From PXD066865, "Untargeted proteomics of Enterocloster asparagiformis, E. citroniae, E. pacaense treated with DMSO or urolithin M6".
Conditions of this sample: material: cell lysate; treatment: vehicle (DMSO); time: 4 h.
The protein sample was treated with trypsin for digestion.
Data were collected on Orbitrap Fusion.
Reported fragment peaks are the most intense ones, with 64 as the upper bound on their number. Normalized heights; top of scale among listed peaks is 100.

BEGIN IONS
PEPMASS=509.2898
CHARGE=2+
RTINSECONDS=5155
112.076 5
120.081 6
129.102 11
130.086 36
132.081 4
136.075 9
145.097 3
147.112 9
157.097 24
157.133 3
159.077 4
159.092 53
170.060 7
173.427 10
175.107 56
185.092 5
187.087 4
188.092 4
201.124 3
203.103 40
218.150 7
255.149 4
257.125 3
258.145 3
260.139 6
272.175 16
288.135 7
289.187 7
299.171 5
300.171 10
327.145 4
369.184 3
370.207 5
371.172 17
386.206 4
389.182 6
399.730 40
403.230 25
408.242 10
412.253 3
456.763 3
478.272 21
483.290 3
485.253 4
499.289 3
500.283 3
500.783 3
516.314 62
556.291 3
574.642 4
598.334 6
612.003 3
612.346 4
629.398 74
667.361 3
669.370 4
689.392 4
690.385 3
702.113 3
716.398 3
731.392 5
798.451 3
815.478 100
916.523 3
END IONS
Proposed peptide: TTWLINAAK (confidence 0.99)
Mods: none
Intensity explained: 79%
Bond coverage: 8 of 8
Taxon: [Clostridium] asparagiforme
Neutral mass: 1016.565 Da
Residues whose order the peaks leave open: none
Identified fragments: 815.478 is y7 | 629.398 is y6 | 516.314 is y5 | 175.107 is a2 | 159.092 is imm. W | 203.103 is b2 | 399.730 is y7-17^2 | 130.086 is y1-17 | 403.230 is y4 | 371.172 is b3-18 | 272.175 is WL-28 internal | 129.102 is y1-18 | 300.171 is WL internal | 408.242 is y7^2 | 147.112 is y1 | 289.187 is y3 | 288.135 is TW internal | 218.150 is y2 | 389.182 is b3 | 260.139 is TW-28 internal | 185.092 is b2-18 | 299.171 is INA internal | 370.207 is INAA internal | 386.206 is y4-17 | 500.783 is parent-18^2 13C | 412.253 is LINA internal | 201.124 is y2-17 | 798.451 is y7-17 | 916.523 is y8 | 500.283 is parent-18^2 | 499.289 is y5-17 | 257.125 is NAA internal